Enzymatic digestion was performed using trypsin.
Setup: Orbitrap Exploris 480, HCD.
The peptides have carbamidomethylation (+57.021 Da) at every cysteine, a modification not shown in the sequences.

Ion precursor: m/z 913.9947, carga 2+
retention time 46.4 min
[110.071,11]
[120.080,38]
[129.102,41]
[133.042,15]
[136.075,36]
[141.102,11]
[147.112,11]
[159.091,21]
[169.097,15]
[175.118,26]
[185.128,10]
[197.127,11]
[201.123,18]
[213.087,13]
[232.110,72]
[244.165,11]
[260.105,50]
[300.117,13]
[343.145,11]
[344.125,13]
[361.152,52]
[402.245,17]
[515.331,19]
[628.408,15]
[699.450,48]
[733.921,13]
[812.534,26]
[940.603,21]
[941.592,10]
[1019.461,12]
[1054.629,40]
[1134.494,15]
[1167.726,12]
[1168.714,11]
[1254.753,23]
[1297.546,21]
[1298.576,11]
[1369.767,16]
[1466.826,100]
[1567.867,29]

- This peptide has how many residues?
  Peptide length = 16 residues.

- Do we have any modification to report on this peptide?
  No modification to report.

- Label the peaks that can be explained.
  175.12 y1, 402.25 y3, 515.33 y4, 628.41 y5, 699.45 y6, 812.53 y7, 940.60 y8, 1054.63 y9, 1167.73 y10, 1254.75 y11, 1369.77 y12, 1466.83 y13, 733.92 y13++, 1567.87 y14, 260.11 b2, 361.15 b3, 343.15 b3-H2O, 133.04 a1, 232.11 a2, 185.13 int(IA), 201.12 int(VT), 213.09 int(PD), 300.12 int(PDS)

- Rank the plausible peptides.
  CVTPDSLNQIALLQVR
Est. probability: 99%

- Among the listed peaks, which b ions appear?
  b2 and b3.

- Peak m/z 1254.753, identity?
  The annotation at m/z 1254.753 is y11, which stands for the last 11 residues (SLNQIALLQVR), charge 1+.

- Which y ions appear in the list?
  y1, y3, y4, y5, y6, y7, y8, y9, y10, y11, y12, y13 and y14.